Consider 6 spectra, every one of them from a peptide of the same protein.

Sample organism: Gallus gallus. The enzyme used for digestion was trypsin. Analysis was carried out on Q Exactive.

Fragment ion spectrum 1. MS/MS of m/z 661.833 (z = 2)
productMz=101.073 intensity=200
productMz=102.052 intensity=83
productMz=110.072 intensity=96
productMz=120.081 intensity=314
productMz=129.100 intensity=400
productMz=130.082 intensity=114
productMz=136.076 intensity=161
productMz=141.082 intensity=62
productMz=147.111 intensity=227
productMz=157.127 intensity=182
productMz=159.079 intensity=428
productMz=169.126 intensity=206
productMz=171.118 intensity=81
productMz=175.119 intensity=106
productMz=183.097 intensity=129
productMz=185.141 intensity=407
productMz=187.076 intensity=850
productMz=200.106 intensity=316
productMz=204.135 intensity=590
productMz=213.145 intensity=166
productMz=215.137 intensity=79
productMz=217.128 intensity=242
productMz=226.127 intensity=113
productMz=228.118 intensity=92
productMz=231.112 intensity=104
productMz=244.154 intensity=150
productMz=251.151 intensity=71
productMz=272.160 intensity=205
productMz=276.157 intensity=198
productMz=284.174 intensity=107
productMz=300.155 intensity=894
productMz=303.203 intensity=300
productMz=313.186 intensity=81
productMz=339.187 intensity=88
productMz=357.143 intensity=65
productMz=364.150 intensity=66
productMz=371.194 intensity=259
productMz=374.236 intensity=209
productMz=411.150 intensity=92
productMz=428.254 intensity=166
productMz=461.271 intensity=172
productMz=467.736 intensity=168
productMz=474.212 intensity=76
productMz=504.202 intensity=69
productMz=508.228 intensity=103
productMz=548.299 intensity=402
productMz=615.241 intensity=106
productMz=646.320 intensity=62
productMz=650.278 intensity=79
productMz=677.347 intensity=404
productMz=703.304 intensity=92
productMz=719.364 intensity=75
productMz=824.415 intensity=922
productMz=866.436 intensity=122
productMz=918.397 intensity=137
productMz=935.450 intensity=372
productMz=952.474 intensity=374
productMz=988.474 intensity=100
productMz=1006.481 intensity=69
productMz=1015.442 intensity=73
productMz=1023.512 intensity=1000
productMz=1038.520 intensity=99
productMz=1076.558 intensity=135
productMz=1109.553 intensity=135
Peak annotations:
147.111	y1
204.135	y2
303.203	y3
374.236	y4
461.271	y5
548.299	y6
677.347	y7
824.415	y8
952.474	y9
1023.512	y10
300.155	b3
371.194	b4
646.320	b6
935.450	y9-NH3
467.736	y9-H2O^2
1006.481	y10-NH3
159.079	a2
272.160	a3
313.186	int. IAQ
364.150	int. FES
120.081	imm. F
Best candidate: DAIAQFESSAVGK, 99%

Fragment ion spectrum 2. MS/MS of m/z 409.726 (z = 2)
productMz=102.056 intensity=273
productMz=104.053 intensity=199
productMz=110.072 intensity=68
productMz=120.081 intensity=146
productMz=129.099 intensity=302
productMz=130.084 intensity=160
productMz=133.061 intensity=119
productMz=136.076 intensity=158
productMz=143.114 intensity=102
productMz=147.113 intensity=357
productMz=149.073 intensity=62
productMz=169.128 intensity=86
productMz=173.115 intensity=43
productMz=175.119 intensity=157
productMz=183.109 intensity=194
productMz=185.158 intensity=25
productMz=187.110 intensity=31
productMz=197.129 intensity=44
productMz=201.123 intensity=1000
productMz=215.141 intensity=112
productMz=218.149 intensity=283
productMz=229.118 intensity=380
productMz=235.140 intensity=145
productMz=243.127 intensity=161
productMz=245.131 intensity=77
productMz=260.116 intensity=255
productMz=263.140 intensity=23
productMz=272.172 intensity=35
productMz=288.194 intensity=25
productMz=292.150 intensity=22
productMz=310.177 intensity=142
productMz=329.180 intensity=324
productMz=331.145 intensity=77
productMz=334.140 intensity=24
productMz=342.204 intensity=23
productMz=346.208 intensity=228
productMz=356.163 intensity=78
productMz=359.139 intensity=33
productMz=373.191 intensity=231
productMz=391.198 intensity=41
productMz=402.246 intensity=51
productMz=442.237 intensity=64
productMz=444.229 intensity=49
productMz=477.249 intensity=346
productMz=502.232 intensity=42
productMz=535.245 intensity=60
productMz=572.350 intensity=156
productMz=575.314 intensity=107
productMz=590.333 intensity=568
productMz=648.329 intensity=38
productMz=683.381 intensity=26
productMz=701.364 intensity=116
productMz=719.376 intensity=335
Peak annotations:
147.113	y1
218.149	y2
346.208	y3
477.249	y4
590.333	y5
719.376	y6
229.118	b2
342.204	b3
130.084	y1-NH3
329.180	y3-NH3
701.364	y6-H2O
201.123	a2
245.131	int. LM
331.145	int. MQA
373.191	int. LMQ
444.229	int. LMQA
502.232	int. ELMQ
102.056	imm. E
104.053	imm. M
Best candidate: VELMQAK, 99%

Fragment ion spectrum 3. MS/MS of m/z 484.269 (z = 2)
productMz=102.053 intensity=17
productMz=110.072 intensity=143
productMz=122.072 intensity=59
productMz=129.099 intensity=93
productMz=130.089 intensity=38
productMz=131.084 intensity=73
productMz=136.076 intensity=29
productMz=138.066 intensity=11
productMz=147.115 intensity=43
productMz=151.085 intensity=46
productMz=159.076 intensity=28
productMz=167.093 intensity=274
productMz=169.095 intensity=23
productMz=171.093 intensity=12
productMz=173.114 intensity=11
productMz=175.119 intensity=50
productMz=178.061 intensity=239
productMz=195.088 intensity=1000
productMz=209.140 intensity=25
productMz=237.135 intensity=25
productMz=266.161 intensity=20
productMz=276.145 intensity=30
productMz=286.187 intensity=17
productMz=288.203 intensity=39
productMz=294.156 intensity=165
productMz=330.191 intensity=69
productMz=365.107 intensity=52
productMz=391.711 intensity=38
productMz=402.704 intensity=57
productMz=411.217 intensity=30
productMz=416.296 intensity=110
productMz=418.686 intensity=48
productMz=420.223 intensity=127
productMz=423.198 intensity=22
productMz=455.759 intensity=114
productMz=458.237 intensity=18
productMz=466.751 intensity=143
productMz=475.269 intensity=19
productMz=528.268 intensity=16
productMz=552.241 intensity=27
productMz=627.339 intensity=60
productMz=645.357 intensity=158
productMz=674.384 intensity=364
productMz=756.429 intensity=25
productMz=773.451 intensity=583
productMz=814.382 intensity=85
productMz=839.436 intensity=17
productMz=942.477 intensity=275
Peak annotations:
147.115	y1
416.296	y3
674.384	y5
773.451	y6
455.759	y7^2
195.088	b2
294.156	b3
423.198	b4
552.241	b5
411.217	b7^2
286.187	y2-NH3
756.429	y6-NH3
276.145	b3-H2O
402.704	b7-NH3^2
167.093	a2
266.161	a3
475.269	prec-H2O^2
209.140	int. HV-CO
237.135	int. HV
102.053	imm. E
110.072	imm. H
Best candidate: GHVEELRK, 99%

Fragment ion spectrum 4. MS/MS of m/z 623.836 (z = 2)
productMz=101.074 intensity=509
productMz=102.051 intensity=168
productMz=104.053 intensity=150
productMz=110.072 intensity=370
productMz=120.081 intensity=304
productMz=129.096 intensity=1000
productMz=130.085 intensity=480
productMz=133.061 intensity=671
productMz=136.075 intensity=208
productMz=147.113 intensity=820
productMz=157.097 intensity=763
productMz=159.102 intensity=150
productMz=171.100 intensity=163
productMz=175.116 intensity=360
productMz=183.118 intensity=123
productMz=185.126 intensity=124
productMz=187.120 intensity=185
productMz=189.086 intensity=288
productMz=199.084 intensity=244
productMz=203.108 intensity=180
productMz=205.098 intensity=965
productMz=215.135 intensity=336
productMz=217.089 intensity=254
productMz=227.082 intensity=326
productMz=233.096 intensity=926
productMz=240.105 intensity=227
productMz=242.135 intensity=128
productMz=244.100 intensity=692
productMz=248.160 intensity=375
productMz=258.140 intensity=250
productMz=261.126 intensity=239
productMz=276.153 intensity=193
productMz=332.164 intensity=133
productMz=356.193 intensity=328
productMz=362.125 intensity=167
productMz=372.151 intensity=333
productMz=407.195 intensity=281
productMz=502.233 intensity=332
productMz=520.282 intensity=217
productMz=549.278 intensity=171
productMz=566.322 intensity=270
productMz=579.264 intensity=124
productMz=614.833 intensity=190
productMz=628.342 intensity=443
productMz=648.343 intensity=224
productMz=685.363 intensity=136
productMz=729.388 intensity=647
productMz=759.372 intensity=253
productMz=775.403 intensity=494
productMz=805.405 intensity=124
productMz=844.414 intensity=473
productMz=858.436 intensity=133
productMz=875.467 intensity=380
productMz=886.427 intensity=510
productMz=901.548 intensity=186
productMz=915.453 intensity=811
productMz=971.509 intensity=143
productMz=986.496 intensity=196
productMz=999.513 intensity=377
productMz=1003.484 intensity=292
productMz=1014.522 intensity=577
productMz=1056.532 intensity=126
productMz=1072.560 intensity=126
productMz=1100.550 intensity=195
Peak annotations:
147.113	y1
248.160	y2
901.548	y8
566.322	y10^2
886.427	b8
999.513	b9
1100.550	b10
130.085	y1-NH3
189.086	a2
858.436	a8
1072.560	a10
614.833	prec-H2O^2
Best candidate: DTEALRAELTK, 95%

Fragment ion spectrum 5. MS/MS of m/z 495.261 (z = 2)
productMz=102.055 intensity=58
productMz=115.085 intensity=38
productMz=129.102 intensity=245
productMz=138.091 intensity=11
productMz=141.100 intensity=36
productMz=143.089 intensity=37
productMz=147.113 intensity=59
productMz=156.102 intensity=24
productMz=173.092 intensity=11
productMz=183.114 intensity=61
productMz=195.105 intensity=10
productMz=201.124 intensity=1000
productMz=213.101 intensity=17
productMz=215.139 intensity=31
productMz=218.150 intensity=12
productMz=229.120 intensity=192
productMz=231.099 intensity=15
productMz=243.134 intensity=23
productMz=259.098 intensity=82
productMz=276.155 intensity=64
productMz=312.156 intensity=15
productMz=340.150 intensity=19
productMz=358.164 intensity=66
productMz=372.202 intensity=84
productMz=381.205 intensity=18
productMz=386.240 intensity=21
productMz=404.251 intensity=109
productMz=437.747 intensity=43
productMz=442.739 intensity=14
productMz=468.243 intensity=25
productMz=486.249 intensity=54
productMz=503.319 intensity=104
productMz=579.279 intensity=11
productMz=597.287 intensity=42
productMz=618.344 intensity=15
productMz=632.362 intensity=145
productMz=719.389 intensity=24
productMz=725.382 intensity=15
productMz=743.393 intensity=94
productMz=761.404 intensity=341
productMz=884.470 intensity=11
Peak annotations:
147.113	y1
276.155	y2
404.251	y3
503.319	y4
632.362	y5
761.404	y6
381.205	y6^2
437.747	y7^2
229.120	b2
358.164	b3
129.102	y1-H2O
386.240	y3-H2O
743.393	y6-H2O
372.202	y6-H2O^2
340.150	b3-H2O
201.124	a2
215.139	int. LE-CO
243.134	int. LE
102.055	imm. E
Best candidate: DLEEVKEK, 99%

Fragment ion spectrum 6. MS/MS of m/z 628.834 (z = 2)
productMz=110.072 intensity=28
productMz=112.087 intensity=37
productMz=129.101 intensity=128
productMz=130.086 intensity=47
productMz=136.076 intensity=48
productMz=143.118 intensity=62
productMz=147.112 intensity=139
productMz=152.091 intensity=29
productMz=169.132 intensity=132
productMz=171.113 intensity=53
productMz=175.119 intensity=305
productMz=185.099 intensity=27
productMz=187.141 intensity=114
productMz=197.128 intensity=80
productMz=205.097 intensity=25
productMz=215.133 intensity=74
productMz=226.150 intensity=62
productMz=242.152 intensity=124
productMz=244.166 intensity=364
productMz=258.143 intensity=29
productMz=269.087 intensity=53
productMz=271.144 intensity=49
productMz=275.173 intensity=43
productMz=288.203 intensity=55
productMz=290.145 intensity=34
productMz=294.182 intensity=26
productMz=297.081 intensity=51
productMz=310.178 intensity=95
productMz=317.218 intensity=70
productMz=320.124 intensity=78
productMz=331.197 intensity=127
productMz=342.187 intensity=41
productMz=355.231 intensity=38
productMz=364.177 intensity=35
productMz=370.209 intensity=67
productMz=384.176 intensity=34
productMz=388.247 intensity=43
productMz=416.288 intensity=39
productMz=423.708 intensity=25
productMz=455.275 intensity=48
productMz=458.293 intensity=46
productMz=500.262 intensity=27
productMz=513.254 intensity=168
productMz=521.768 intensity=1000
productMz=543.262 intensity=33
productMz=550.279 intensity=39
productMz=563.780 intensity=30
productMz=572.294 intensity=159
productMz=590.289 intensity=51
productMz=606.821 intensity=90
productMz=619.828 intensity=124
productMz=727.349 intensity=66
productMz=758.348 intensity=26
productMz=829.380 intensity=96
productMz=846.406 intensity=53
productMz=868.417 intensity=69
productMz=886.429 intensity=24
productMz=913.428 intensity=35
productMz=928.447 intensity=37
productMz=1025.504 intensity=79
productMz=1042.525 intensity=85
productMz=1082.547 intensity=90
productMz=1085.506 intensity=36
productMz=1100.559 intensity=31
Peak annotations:
175.119	y1
290.145	y2
846.406	y7
423.708	y7^2
1042.525	y9
521.768	y9^2
572.294	y10^2
1082.547	b10
500.262	y4-NH3
758.348	y6-NH3
829.380	y7-NH3
928.447	y8-NH3
1025.504	y9-NH3
513.254	y9-NH3^2
563.780	y10-NH3^2
197.128	b2-H2O
294.182	b3-H2O
187.141	a2
619.828	prec-H2O^2
143.118	int. VA-CO
171.113	int. VA
112.087	imm. R-NH3
Best candidate: LTPVAEEARDR, 99%

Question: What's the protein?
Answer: Apolipoprotein A-I (APOA1, P08250).

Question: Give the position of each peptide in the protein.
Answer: DAIAQFESSAVGK (51-63), DTEALRAELTK (101-111), DLEEVKEK (112-119), VELMQAK (157-163), LTPVAEEARDR (164-174), GHVEELRK (177-184).

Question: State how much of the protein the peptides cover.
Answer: They cover 58 of 264 residues (22%).